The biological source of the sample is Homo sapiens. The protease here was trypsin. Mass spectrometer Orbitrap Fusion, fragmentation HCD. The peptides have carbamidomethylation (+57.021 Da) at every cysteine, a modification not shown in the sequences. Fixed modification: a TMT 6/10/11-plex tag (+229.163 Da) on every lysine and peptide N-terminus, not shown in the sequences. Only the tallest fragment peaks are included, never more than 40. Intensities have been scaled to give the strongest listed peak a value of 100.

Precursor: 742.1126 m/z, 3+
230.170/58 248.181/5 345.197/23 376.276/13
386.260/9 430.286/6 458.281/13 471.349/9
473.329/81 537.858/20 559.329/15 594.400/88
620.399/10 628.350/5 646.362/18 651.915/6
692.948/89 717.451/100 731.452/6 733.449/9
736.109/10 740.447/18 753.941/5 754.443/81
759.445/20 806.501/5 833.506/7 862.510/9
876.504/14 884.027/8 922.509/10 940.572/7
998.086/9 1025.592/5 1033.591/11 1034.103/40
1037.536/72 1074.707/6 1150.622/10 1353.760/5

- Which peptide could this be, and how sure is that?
  DLTSIYDIKPFPK (confidence 0.99)

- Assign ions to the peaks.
  230.170 is intact tag, 345.197 is b_1, 376.276 is y_1, 430.286 is a_2, 458.281 is b_2, 471.349 is int(IK), 473.329 is y_2, 537.858 is y_5(2+), 559.329 is b_3, 594.400 is y_6(2+), 620.399 is y_3, 628.350 is b_4-18, 646.362 is b_4, 651.915 is y_7(2+), 717.451 is y_4, 731.452 is a_5, 733.449 is y_8(2+), 736.109 is parent-18(3+), 754.443 is b_9(2+), 759.445 is b_5, 833.506 is y_10(2+), 876.504 is b_11(2+), 884.027 is y_11(2+), 922.509 is b_6, 940.572 is y_12(2+), 1037.536 is b_7, 1074.707 is y_5, 1150.622 is b_8

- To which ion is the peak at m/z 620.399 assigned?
  What appears at m/z 620.399 is y_3, namely the last 3 residues (FPK), charge 1+.

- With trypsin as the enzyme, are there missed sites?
  Zero missed sites.

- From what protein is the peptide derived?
  Sperm-associated microtubule inner protein 4 (SPMIP4, Q8N865), residues 419 to 431.

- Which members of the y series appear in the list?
  y1, y2, y3, y4, y5, y6, y7, y8, y10, y11 and y12.